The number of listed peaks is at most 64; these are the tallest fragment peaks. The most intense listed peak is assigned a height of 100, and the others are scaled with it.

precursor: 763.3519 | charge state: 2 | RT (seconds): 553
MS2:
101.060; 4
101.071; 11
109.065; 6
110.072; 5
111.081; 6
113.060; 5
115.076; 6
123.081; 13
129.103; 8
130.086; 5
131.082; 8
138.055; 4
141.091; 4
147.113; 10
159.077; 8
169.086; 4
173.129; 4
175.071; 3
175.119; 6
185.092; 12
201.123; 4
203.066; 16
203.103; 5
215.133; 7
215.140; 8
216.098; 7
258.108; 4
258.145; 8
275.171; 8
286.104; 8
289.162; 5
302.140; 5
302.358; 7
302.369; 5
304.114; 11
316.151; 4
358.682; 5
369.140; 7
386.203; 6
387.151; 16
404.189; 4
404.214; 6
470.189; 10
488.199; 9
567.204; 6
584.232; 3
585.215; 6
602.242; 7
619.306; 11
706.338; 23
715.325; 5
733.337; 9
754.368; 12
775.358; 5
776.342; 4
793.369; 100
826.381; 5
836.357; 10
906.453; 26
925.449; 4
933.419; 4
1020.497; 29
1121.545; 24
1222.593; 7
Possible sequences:
  SDTTTNISSSQEQK (99%)
PTMs: none
Chemical formula: C59H100N18O29
Monoisotopic mass: 1524.6904 Da
Share of listed intensity explained: 68%
Source protein: Acetyltransferase component of pyruvate dehydrogenase complex (aceF, Q5ZVD7)
Location: 85-98
Precursor neutral mass: 1524.689 Da
What each peak is: y7+ at 793.369, y9+ at 1020.497, y8+ at 906.453, y10+ at 1121.545, y6+ at 706.338, b4-H2O+ at 387.151, b2+ at 203.066, int(TT-H2O) at 185.092, y5+ at 619.306, imm. Q at 101.071, b3+ at 304.114, y1+ at 147.113, b5-H2O+ at 488.199, b7+ at 733.337, y2+ at 275.171, y1-H2O+ at 129.103, b3-H2O+ at 286.104, y2-NH3+ at 258.145, y11+ at 1222.593, b6-H2O+ at 602.242, int(TN) at 216.098, y3+ at 404.214, y3-H2O+ at 386.203, int(TT) at 203.103, y7-H2O+ at 775.358, b7-H2O+ at 715.325, y1-NH3+ at 130.086, int(IS-CO) at 173.129, y7-NH3+ at 776.342, int(QE) at 258.108, int(IS) at 201.123, a2+ at 175.071

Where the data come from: Sample source (organism): Legionella pneumophila. The proteins underwent trypsin digestion. Peptides were fragmented with HCD and the spectra were recorded on Q Exactive.